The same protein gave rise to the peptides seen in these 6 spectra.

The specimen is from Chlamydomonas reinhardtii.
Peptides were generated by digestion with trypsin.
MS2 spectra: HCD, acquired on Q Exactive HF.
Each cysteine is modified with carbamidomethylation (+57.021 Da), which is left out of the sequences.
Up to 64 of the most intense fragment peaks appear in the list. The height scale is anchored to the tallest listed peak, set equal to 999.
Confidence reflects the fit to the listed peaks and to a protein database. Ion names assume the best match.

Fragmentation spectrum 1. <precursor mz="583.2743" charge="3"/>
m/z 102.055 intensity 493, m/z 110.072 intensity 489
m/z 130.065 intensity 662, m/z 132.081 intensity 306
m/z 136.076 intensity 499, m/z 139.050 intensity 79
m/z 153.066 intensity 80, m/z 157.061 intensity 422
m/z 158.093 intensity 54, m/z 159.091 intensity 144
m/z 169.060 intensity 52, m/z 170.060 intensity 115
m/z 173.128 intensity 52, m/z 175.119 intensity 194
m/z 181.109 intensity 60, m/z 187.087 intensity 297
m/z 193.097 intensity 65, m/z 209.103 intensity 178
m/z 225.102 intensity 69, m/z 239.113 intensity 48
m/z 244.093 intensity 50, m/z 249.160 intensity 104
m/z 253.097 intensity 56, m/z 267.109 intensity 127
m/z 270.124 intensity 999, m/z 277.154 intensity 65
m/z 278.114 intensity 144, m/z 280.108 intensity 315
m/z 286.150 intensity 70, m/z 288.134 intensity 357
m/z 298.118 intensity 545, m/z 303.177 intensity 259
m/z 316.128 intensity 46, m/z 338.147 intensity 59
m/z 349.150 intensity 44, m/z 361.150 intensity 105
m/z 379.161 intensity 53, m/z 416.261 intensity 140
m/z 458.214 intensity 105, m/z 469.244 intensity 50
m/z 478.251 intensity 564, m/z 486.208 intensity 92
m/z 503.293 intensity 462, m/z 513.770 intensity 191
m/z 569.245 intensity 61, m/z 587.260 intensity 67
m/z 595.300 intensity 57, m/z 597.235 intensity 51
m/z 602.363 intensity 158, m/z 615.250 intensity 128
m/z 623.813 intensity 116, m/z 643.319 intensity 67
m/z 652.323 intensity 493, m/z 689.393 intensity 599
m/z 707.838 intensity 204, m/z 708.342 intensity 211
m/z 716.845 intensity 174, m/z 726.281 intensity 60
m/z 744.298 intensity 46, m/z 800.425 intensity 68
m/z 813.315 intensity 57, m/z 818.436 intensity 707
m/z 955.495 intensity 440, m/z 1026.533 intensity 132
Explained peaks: {"y1": 175.119, "y3": 303.177, "y4": 416.261, "y5": 503.293, "y6": 602.363, "y7": 689.393, "y8": 818.436, "y9": 955.495, "y9²⁺": 478.251, "y10": 1026.533, "y10²⁺": 513.770, "y11²⁺": 595.300, "y12²⁺": 623.813, "y13²⁺": 652.323, "y14²⁺": 716.845, "b2": 316.128, "y1-NH3": 158.093, "y3-NH3": 286.150, "y8-H2O": 800.425, "y9-H2O²⁺": 469.244, "y13-H2O²⁺": 643.319, "y14-H2O²⁺": 707.838, "b2-H2O": 298.118, "a1": 102.055, "a2": 288.134, "AH-CO internal": 181.109, "AH internal": 209.103, "HE-CO internal": 239.113, "EGG internal": 244.093, "HE internal": 267.109, "GGY internal": 278.114, "AHE internal": 338.147, "GGYA internal": 349.150, "immonium H": 110.072, "immonium Y": 136.076, "immonium W": 159.091, "y14-H2O²⁺ M+1": 708.342}
Top candidate: EWEGGYAHESVSLGAR
Probability: 0.99

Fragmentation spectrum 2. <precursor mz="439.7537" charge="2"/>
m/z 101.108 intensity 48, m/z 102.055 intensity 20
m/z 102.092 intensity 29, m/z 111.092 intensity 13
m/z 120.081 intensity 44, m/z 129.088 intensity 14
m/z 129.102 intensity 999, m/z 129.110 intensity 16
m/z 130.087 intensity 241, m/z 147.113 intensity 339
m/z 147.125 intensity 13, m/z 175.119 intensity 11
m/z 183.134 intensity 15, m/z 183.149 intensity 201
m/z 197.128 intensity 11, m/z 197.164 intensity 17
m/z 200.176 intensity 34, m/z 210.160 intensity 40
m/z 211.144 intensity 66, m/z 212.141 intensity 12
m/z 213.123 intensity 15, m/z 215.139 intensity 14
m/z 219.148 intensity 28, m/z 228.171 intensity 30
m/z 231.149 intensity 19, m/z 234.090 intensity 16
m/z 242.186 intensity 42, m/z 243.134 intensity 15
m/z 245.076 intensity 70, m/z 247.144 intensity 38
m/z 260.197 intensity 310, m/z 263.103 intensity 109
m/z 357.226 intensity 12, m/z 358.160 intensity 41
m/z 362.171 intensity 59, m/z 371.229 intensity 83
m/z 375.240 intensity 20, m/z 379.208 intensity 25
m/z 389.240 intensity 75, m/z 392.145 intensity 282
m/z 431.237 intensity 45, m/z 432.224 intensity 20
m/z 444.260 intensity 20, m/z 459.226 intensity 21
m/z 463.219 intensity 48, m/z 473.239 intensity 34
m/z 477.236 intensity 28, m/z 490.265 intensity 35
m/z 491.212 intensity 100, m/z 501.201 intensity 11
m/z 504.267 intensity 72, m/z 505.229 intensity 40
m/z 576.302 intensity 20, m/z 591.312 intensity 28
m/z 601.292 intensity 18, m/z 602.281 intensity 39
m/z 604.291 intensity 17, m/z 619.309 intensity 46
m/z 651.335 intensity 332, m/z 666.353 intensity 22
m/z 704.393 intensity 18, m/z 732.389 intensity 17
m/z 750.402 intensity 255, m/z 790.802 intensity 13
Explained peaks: {"y1": 147.113, "y2": 260.197, "y3": 389.240, "y4": 504.267, "y5": 651.335, "y6": 750.402, "b2": 228.171, "b3": 375.240, "b4": 490.265, "b5": 619.309, "b6": 732.389, "y1-H2O": 129.102, "y1-NH3": 130.087, "y2-H2O": 242.186, "y3-H2O": 371.229, "b2-H2O": 210.160, "b2-NH3": 211.144, "b3-H2O": 357.226, "b4-NH3": 473.239, "b5-H2O": 601.292, "b5-NH3": 602.281, "a1": 101.108, "a2": 200.176, "a5": 591.312, "a6": 704.393, "precursor-NH3²⁺": 431.237, "EI-CO internal": 215.139, "VF-CO internal": 219.148, "EI internal": 243.134, "DE internal": 245.076, "VF internal": 247.144, "FD internal": 263.103, "DEI internal": 358.160, "VFD internal": 362.171, "FDE internal": 392.145, "VFDE internal": 491.212, "FDEI internal": 505.229, "immonium E": 102.055, "immonium F": 120.081}
Top candidate: KVFDEIK
Probability: 0.99

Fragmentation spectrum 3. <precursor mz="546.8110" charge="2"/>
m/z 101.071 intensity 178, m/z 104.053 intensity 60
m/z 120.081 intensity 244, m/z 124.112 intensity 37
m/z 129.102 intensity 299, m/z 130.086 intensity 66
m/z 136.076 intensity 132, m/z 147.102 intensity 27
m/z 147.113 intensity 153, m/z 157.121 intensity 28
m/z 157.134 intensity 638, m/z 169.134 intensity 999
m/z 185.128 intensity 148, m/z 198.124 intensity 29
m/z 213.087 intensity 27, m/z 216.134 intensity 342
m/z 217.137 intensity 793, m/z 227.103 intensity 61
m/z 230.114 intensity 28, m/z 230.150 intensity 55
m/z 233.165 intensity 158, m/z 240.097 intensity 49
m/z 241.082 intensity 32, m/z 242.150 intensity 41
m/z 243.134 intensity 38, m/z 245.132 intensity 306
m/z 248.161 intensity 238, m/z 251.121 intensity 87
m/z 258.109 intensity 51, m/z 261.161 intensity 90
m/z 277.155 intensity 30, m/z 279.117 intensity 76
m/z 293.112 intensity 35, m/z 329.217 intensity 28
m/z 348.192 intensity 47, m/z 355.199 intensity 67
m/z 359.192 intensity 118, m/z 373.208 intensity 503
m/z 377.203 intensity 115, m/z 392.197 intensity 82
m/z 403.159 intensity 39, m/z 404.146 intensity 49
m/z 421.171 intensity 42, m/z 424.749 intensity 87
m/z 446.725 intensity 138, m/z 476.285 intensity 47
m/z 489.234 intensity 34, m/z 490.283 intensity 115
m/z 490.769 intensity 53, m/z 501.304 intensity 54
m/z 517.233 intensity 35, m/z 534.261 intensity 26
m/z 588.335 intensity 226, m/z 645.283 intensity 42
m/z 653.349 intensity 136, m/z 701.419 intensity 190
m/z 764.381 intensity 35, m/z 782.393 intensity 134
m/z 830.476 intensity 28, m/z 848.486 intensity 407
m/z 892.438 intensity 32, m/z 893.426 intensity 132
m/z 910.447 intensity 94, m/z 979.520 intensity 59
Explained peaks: {"y1": 147.113, "y3": 373.208, "y4": 501.304, "y5": 588.335, "y6": 701.419, "y7": 848.486, "y7²⁺": 424.749, "y8": 979.520, "b2": 245.132, "b3": 392.197, "y1-H2O": 129.102, "y1-NH3": 130.086, "y3-H2O": 355.199, "y4-H2O²⁺": 242.150, "y7-H2O": 830.476, "a2": 217.137, "LSK internal": 329.217, "FLS internal": 348.192, "FLSK internal": 476.285, "immonium M": 104.053, "immonium F": 120.081}
Top candidate: LMFLSKPEK
Probability: 0.99
Likely also present: ALQEYLETK (2+, m/z 547.79): b2 185.128, y2 248.161, y3 377.203, y5 653.349, y6 782.393, y7 910.447

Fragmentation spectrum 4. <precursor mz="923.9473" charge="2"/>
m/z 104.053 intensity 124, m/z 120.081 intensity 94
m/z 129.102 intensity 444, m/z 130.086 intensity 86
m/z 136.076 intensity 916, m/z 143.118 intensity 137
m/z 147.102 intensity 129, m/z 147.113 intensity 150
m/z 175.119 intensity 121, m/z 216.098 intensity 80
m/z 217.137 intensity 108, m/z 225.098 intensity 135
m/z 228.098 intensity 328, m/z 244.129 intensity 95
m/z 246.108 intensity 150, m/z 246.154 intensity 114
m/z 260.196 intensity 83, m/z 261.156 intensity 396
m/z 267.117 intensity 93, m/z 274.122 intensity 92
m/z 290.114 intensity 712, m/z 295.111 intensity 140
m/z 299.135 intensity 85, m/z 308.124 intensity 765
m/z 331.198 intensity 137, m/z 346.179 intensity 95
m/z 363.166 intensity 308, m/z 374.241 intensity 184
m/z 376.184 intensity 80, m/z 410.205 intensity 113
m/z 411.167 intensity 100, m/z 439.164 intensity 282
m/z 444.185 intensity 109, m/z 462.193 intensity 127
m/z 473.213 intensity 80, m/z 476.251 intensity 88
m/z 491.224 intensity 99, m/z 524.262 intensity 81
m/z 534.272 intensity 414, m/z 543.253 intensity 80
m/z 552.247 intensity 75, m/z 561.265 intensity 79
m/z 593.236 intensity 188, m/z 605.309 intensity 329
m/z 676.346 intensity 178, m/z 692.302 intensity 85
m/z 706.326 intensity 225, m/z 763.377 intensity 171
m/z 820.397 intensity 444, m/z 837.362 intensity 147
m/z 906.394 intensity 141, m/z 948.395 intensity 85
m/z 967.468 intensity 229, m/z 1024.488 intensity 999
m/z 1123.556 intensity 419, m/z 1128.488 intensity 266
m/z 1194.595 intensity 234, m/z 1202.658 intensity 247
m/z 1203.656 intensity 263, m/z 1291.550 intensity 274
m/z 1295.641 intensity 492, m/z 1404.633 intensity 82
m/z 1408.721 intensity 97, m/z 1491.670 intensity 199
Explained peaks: {"y1": 147.113, "y2": 261.156, "y3": 374.241, "y4": 534.272, "y5": 605.309, "y6": 676.346, "y7": 763.377, "y8": 820.397, "y9": 967.468, "y10": 1024.488, "y11": 1123.556, "y12": 1194.595, "y13": 1295.641, "y14": 1408.721, "b3": 308.124, "b4": 439.164, "b5": 552.247, "y1-H2O": 129.102, "y1-NH3": 130.086, "y2-NH3": 244.129, "b3-H2O": 290.114, "b7-H2O": 706.326, "a4": 411.167, "GSA internal": 216.098, "YM-CO internal": 267.117, "CI internal": 274.122, "YM internal": 295.111, "MIT internal": 346.179, "FGSA internal": 363.166, "immonium M": 104.053, "immonium F": 120.081, "immonium Y": 136.076}
Top candidate: GSYMITAVGFGSAACINK
Probability: 0.99

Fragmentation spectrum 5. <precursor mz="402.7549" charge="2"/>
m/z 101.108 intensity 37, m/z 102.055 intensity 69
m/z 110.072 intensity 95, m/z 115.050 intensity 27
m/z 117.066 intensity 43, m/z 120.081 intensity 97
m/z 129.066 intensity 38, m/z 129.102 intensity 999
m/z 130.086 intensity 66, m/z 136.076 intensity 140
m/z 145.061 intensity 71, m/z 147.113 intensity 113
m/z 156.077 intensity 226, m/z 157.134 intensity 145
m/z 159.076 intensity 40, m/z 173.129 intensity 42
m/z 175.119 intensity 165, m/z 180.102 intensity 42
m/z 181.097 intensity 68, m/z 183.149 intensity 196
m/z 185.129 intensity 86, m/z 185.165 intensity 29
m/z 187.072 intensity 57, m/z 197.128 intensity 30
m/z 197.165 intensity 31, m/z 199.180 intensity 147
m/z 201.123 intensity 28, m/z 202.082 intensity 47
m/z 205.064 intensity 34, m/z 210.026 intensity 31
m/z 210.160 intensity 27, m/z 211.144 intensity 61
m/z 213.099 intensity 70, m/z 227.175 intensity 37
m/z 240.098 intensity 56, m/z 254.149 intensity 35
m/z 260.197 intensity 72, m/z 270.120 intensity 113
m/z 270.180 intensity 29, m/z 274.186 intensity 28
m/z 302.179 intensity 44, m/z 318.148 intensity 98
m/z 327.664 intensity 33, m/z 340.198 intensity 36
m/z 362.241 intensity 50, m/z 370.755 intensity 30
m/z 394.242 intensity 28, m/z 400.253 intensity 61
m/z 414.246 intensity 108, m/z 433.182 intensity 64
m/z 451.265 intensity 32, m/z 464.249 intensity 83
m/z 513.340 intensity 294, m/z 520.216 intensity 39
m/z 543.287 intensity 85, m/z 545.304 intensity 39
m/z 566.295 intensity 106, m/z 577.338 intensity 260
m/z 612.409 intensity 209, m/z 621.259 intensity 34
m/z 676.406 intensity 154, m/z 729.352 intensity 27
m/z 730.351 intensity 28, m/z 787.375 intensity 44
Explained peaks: {"y1": 147.113, "y2": 260.197, "y4": 464.249, "y5": 577.338, "y6": 676.406, "y1-H2O": 129.102, "y1-NH3": 130.086, "y4-CH4SO": 400.253, "y5-CH4SO": 513.340, "y6-CH4SO": 612.409, "b2-H2O": 210.160, "b2-NH3": 211.144, "a1": 101.108, "precursor-CH4SO²⁺": 370.755, "precursor-NH3²⁺": 394.242}
Top candidate: KVLGM[Oxidation]LK
Probability: 0.99

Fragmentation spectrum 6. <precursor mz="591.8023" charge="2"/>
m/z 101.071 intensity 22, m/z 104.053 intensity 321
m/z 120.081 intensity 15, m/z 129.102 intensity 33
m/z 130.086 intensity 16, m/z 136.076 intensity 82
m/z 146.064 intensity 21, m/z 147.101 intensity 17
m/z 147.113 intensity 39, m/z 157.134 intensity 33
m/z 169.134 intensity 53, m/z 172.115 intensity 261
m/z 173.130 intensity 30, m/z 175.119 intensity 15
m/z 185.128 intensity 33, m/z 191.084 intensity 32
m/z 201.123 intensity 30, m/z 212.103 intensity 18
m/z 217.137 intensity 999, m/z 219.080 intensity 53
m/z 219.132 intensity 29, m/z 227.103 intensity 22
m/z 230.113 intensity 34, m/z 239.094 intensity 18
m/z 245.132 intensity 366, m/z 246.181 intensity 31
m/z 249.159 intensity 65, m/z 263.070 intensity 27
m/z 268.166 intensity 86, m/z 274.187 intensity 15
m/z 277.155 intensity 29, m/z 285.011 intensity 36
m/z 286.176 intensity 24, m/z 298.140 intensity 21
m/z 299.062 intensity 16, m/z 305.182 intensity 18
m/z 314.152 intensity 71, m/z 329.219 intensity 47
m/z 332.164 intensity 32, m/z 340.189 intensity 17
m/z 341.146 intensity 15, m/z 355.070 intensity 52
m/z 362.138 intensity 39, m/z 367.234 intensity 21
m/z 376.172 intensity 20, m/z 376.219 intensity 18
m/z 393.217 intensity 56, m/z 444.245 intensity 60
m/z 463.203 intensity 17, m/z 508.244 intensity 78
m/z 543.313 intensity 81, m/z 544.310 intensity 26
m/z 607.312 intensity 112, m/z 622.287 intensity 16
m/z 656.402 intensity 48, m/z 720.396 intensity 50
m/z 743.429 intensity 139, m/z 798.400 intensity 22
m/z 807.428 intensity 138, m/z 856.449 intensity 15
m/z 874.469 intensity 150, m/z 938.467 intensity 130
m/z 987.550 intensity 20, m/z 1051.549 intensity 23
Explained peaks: {"y1": 147.113, "y2": 246.181, "y3": 393.217, "y4": 508.244, "y5": 607.312, "y6": 720.396, "y7": 807.428, "y8": 938.467, "y9": 1051.549, "b2": 245.132, "b3": 376.172, "b4": 463.203, "y1-H2O": 129.102, "y1-NH3": 130.086, "y3-CH4SO": 329.219, "y4-CH4SO": 444.245, "y5-CH4SO": 543.313, "y6-CH4SO": 656.402, "y7-CH4SO": 743.429, "y8-CH4SO": 874.469, "y9-CH4SO": 987.550, "a2": 217.137, "SI-CO internal": 173.130, "MS-CO internal": 191.084, "SI internal": 201.123, "MS internal": 219.080, "DM[Oxidation] internal": 263.070, "LMS-H2O internal": 314.152, "LMS internal": 332.164, "VDM[Oxidation] internal": 362.138, "immonium M": 104.053}
Top candidate: MLMSIVDM[Oxidation]VK
Probability: 0.99

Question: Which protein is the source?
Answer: Fungal lipase-type domain-containing protein (CHLRE_09g390615v5, A0A2K3DE56).

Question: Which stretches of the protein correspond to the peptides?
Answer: MLMSIVDMVK (74-83), EWEGGYAHESVSLGAR (217-232), KVFDEIK (233-239), GSYMITAVGFGSAACINK (296-313), KVLGMLK (378-384), LMFLSKPEK (426-434).

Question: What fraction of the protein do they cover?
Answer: Coverage 14% (67/483 residues).